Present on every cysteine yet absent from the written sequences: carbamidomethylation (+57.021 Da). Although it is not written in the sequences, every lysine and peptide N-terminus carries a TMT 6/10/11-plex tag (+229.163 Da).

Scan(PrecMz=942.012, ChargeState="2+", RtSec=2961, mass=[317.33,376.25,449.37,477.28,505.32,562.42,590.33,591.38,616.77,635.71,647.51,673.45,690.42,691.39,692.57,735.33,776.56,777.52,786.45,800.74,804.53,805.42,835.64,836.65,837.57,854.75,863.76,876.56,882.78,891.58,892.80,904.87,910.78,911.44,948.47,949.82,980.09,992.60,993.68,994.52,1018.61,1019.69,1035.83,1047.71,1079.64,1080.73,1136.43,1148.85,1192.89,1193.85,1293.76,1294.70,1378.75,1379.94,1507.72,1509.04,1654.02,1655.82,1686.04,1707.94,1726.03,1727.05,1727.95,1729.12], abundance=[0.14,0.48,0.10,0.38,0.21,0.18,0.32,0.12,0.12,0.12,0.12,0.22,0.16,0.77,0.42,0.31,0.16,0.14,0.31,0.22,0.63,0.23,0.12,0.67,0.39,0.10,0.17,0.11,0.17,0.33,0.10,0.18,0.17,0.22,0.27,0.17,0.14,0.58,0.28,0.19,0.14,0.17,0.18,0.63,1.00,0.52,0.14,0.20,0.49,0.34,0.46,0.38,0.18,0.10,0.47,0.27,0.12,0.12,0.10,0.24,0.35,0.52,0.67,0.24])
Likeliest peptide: SCLTLSGVTTEEK (99%)
PTMs: only the fixed ones | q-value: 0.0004 | Precursor neutral mass: 1882.009 Da
Assigned peaks:
317.33 b1+
376.25 y1+
449.37 a2+
477.28 b2+
505.32 y2+
562.42 a3+
590.33 b3+
591.38 b3+ 13C
647.51 y10++
673.45 b4-H2O+
691.39 b4+
692.57 b4+ 13C
735.33 y4+
776.56 a5+
786.45 b5-H2O+
804.53 b5+
805.42 b5+ 13C
836.65 y5+
837.57 y5+ 13C
891.58 b6+
948.47 b7+
992.60 y7+
993.68 y7+ 13C
1047.71 b8+
1079.64 y8+
1080.73 y8+ 13C
1192.89 y9+
1193.85 y9+ 13C
1293.76 y10+
1294.70 y10+ 13C
1378.75 b11+
1379.94 b11+ 13C
1507.72 b12+

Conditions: Species sampled: Pelagomonas calceolata. Conditions of this sample: strain: CCMP1756; material: cells; medium: Aquil synthetic seawater; mixed conditions: iron replete, deplete and resupply at high and low light, day and night, plus pooled reference; fraction: 9. Proteins were subjected to digestion with trypsin. Instrument: LTQ Orbitrap Velos (fragmentation by CID). The fragment scans are low resolution (about ±0.5 m/z).